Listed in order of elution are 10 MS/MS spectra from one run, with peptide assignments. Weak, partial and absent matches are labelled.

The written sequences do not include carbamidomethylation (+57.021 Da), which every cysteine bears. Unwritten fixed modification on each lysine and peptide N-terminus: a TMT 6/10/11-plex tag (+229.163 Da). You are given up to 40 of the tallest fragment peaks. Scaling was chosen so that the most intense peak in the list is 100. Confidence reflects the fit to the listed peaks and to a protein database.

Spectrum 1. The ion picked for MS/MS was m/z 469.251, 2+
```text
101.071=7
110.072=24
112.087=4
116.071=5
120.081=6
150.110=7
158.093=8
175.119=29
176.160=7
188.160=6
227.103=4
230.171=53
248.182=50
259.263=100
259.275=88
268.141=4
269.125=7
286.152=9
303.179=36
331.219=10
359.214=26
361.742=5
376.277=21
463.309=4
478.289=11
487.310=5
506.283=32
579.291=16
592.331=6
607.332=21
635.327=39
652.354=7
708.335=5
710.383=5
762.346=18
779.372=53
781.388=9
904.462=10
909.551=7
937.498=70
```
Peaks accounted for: nothing assigned
Candidates, best first: not identified

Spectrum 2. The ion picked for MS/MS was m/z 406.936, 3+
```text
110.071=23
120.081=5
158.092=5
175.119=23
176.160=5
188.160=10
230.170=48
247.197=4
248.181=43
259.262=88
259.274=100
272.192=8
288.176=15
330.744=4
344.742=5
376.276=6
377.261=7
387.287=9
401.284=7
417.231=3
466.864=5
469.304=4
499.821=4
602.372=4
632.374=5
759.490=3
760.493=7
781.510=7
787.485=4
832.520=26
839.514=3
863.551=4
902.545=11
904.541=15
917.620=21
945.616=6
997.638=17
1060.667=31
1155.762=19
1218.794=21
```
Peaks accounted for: 175.12 -> y1+ | 632.37 -> y6+ | 832.52 -> b4+ | 945.62 -> b5+ | 158.09 -> y1-NH3+ | 917.62 -> a5+ | 1218.79 -> precursor+ | 230.17 -> intact tag
Candidates, best first:
  KSTGIVR | 0.75

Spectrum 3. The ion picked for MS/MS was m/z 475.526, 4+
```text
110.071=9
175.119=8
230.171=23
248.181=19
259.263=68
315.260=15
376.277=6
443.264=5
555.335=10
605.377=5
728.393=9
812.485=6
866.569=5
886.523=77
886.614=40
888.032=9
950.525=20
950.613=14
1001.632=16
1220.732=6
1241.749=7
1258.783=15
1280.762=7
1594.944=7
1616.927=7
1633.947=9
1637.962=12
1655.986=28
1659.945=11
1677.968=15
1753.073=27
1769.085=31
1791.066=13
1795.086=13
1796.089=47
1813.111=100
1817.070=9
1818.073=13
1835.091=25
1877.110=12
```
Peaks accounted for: nothing assigned
Candidates, best first: unidentified

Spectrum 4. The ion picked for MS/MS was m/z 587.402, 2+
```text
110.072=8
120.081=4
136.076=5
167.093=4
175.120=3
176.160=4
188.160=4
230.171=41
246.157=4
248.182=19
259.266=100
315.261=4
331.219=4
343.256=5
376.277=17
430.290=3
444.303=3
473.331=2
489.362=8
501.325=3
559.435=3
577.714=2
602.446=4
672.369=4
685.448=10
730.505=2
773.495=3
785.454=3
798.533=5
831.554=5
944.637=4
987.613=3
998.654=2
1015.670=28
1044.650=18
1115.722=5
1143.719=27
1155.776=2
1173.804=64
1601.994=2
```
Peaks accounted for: 376.28 -> y1+ | 489.36 -> y2+ | 602.45 -> y3+ | 831.55 -> y6+ | 343.26 -> b1+ | 430.29 -> b2+ | 501.33 -> b3+ | 685.45 -> b5+ | 798.53 -> b6+ | 315.26 -> a1+ | 473.33 -> a3+ | 1173.80 -> precursor+ | 230.17 -> intact tag
Candidates, best first:
  LSAAIIK | 0.85
Molecular formula: C49[13C]8H102N10[15N]2O13 | Bond coverage: 6 of 6 | Source protein: Glucosamine-6-phosphate deaminase 2 (gamA, O31458)

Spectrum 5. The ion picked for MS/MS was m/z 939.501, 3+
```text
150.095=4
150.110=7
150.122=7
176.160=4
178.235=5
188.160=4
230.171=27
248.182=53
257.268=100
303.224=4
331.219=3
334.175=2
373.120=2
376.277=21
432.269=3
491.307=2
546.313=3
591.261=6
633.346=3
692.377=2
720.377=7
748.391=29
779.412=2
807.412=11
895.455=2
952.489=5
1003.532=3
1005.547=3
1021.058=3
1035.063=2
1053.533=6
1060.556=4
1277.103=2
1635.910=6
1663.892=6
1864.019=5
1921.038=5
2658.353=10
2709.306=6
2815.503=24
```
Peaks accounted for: nothing assigned
Candidates, best first: no confident match

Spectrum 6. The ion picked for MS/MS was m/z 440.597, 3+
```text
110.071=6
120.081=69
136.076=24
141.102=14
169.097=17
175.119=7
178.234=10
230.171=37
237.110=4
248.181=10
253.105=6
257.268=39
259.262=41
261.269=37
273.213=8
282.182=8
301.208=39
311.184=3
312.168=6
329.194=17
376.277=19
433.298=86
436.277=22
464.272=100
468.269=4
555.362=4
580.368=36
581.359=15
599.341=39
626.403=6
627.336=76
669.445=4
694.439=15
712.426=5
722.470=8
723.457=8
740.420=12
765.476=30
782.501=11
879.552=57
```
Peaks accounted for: 376.28 -> y1+ | 433.30 -> y2+ | 580.37 -> y3+ | 301.21 -> b1+ | 464.27 -> b2+ | 627.34 -> b3+ | 740.42 -> b4+ | 273.21 -> a1+ | 436.28 -> a2+ | 599.34 -> a3+ | 712.43 -> a4+ | 120.08 -> imm F | 136.08 -> imm Y | 230.17 -> intact tag
Candidates, best first:
  AYYLFGK | 0.90
Molecular formula: C60[13C]8H100N10[15N]2O14 | Bond coverage: 6 of 6 | Source protein: UPF0754 membrane protein YheB (yheB, O07543)

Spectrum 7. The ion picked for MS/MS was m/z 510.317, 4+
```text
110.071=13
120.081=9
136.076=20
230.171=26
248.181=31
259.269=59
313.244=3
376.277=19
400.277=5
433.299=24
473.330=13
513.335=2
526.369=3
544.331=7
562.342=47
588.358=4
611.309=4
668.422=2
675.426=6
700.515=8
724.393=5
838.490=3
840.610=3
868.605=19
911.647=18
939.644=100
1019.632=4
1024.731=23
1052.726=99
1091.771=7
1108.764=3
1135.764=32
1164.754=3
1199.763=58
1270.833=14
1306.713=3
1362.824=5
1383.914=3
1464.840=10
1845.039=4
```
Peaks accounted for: nothing assigned
Candidates, best first: no confident match

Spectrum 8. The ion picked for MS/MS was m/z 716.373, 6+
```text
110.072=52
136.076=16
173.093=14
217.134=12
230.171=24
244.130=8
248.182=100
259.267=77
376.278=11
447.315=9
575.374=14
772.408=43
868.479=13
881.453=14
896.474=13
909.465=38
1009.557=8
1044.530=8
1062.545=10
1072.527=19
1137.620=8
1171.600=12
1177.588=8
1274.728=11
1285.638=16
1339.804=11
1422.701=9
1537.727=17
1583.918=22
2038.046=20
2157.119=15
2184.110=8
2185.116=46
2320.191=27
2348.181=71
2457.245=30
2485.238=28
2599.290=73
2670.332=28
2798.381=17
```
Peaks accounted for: nothing assigned
Candidates, best first: unassigned

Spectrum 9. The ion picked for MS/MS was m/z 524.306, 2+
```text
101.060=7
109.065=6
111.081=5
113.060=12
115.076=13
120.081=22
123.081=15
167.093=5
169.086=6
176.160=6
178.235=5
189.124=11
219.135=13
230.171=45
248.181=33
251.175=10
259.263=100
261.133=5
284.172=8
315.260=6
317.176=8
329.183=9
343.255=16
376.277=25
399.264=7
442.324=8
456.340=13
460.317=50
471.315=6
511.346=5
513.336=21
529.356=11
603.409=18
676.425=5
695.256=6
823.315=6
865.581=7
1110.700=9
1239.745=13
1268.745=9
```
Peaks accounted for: nothing assigned
Candidates, best first: no peptide assigned

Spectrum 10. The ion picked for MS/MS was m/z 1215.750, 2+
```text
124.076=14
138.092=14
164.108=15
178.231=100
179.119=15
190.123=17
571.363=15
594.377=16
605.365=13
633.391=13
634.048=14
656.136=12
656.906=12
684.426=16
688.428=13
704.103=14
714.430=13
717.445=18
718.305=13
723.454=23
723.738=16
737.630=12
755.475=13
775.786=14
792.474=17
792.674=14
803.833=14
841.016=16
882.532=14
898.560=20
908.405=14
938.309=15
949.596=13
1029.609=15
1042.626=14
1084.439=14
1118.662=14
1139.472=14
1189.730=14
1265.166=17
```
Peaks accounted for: nothing assigned
Candidates, best first: no reliable match

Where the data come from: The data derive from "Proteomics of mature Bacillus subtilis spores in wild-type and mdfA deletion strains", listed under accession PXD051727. Sample species: Bacillus subtilis PY79. Experimental condition: strain: PY79; material: mature spores; extract: high pH reversed-phase peptide fraction; fraction: 7. Proteins were digested with trypsin. Instrument of acquisition: Orbitrap Fusion.